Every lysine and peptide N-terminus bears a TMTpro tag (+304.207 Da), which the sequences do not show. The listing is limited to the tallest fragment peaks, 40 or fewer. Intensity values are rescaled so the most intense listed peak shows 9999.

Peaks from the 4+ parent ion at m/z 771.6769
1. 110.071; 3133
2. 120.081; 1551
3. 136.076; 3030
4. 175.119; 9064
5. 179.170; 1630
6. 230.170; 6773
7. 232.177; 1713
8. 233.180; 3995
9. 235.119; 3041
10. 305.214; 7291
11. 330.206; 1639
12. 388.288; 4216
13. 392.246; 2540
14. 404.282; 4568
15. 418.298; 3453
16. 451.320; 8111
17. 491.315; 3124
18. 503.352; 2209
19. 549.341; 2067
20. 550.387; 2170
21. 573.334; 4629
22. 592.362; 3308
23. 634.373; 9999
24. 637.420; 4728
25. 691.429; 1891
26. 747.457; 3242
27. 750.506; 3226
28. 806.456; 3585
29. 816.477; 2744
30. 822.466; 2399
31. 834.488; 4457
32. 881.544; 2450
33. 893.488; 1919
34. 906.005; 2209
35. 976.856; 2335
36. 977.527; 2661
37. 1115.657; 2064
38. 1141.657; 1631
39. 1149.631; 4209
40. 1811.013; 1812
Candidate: SVTVDSMDEEKIEEYLKR
Match probability: 90%
PTMs: only the fixed ones | Precursor mass error: +3.5 ppm | Cleavages seen: 8 of 17 | Measured neutral mass: 3082.678 Da | Order not fixed by the main ion series: M7-I12, E13-K17
Marked peaks: 175.119 y1 +R; 1141.657 y6; 392.246 b1 +S; 491.315 b2 +V; 592.362 b3 +T; 691.429 b4 +V; 806.456 b5 +D; 893.488 b6 +S; 136.076 imm Y; 305.214 cleaved tag

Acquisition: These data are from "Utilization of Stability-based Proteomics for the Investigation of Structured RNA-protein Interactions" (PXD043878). Derived from Homo sapiens. The sample: strain: LNCaP; material: nuclear lysate. Cleavage enzyme: trypsin. The mass spectrometer used was Orbitrap Exploris 480, with HCD as the fragmentation method.